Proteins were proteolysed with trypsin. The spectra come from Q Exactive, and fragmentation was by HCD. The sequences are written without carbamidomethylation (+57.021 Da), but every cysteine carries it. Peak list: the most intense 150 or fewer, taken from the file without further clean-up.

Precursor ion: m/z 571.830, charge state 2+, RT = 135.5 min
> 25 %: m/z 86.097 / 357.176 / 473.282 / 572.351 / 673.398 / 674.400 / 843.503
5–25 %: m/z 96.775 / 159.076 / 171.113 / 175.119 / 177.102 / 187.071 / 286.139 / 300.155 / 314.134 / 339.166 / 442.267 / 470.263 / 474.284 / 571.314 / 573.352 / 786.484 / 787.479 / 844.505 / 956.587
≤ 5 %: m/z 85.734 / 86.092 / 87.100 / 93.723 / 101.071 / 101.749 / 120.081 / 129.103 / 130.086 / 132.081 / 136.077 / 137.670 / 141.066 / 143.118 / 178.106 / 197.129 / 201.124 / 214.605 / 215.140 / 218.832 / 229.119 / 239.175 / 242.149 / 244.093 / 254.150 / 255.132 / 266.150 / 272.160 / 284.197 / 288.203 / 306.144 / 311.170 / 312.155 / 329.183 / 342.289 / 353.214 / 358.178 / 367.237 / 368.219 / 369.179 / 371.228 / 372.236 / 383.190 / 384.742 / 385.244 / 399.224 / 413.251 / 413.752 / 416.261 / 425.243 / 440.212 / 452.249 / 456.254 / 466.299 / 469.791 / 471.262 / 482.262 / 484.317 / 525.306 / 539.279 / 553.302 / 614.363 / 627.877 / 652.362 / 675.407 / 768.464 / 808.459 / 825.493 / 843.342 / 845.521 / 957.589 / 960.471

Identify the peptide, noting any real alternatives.
ADLGLTVGQIR
Match confidence: 99%

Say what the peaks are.
  86.097 imm. L/I
  87.100 imm. L/I isotope
  101.071 imm. Q
  143.118 internal LG-CO
  159.076 a2
  171.113 internal LG
  175.119 y1
  187.071 b2
  197.129 internal LT-H2O
  201.124 internal TV
  215.140 internal LT
  229.119 internal DL
  242.149 internal QI
  272.160 a3
  284.197 internal LGL
  286.139 internal DLG
  288.203 y2
  300.155 b3
  329.183 a4
  339.166 b4-H2O
  357.176 b4
  358.178 b4 isotope
  371.228 internal GLTV
  384.742 y7-H2O++
  385.244 internal LGLT
  399.224 internal DLGL
  413.251 y8-H2O++
  413.752 y8-H2O++ isotope
  416.261 y3
  442.267 a5
  452.249 b5-H2O
  456.254 y4-NH3
  469.791 y9-H2O++
  470.263 b5
  471.262 b5 isotope
  473.282 y4
  474.284 y4 isotope
  553.302 b6-H2O
  652.362 b7-H2O
  673.398 y6
  674.400 y6 isotope
  675.407 y6 2nd isotope
  786.484 y7
  825.493 y8-H2O
  843.503 y8
  844.505 y8 isotope
  956.587 y9
  957.589 y9 isotope

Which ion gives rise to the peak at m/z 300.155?
The peak at m/z 300.155 belongs to b3, i.e. the first 3 residues (ADL), charge 1+.

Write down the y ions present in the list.
y1, y2, y3, y4, y6, y7, y8 and y9.